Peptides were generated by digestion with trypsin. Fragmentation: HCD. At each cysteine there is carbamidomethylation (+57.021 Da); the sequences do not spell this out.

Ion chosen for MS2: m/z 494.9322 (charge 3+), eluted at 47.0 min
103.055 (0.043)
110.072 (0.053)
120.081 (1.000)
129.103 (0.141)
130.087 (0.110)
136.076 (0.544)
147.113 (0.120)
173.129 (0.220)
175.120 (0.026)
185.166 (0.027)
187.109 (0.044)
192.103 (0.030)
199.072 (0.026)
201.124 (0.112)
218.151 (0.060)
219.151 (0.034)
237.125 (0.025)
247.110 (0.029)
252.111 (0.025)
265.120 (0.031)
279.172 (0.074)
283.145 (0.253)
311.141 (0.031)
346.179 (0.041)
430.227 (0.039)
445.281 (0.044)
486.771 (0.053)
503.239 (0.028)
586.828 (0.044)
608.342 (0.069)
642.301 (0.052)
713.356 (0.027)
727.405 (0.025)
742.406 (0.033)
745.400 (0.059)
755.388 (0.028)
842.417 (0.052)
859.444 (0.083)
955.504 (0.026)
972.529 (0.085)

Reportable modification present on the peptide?
No.

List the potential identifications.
{"FYTVINHYNLAK": 0.99}

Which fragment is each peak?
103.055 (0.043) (?)
110.072 (0.053) (H immonium)
120.081 (1.000) (F immonium)
129.103 (0.141) (y1-H2O)
130.087 (0.110) (y1-NH3)
136.076 (0.544) (Y immonium)
147.113 (0.120) (y1)
173.129 (0.220) (?)
175.120 (0.026) (?)
185.166 (0.027) (?)
187.109 (0.044) (?)
192.103 (0.030) (?)
199.072 (0.026) (?)
201.124 (0.112) (y2-NH3)
218.151 (0.060) (y2)
219.151 (0.034) (?)
237.125 (0.025) (int(YT-CO))
247.110 (0.029) (int(YT-H2O))
252.111 (0.025) (int(NH))
265.120 (0.031) (int(YT))
279.172 (0.074) (?)
283.145 (0.253) (a2)
311.141 (0.031) (b2)
346.179 (0.041) (?)
430.227 (0.039) (y7²⁺)
445.281 (0.044) (y4)
486.771 (0.053) (y8²⁺)
503.239 (0.028) (?)
586.828 (0.044) (y10²⁺)
608.342 (0.069) (y5)
642.301 (0.052) (?)
713.356 (0.027) (?)
727.405 (0.025) (?)
742.406 (0.033) (?)
745.400 (0.059) (y6)
755.388 (0.028) (?)
842.417 (0.052) (y7-NH3)
859.444 (0.083) (y7)
955.504 (0.026) (y8-NH3)
972.529 (0.085) (y8)